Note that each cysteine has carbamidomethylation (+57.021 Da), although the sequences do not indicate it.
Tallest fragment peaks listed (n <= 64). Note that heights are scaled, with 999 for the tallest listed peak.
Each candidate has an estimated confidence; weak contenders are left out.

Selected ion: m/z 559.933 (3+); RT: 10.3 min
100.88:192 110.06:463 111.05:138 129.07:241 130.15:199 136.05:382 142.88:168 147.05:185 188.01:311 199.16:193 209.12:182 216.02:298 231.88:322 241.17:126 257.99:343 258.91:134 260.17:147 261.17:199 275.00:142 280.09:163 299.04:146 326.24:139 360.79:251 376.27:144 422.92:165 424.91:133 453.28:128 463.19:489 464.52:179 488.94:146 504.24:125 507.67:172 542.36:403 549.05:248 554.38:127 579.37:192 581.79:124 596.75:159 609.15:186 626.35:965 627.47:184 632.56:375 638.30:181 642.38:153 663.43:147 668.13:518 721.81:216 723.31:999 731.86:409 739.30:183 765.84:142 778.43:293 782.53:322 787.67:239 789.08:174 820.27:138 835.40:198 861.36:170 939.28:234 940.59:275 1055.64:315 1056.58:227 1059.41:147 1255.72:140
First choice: NTQAAHDGSGIYSTQK 99%
Molecular formula: C69H108N22O27
Calculated mass: 1676.7754 Da
Matched intensity: 46%
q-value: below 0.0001
Neutral mass: 1676.777 Da
Peak assignments:
ion	m/z
H immonium	110.06
y1-H2O	129.07
Y immonium	136.05
y1	147.05
a2	188.01
b2	216.02
y2	275.00
y3	376.27
y4	463.19
y11 2+	596.75
y5	626.35
y5 isotope	627.47
y12 2+	632.56
y13 2+	668.13
y14 2+	731.86
y6	739.30
y7-H2O	778.43
y15 2+	782.53
b10	939.28
y9	940.59
y10	1055.64
y10 isotope	1056.58

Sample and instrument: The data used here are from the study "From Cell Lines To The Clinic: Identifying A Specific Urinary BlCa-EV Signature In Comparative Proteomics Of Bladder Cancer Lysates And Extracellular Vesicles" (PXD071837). The sample derives from Homo sapiens. Cleaved with trypsin. MS2 spectra: HCD, acquired on Orbitrap Eclipse. MS2 resolution: low (0.5 m/z tolerance).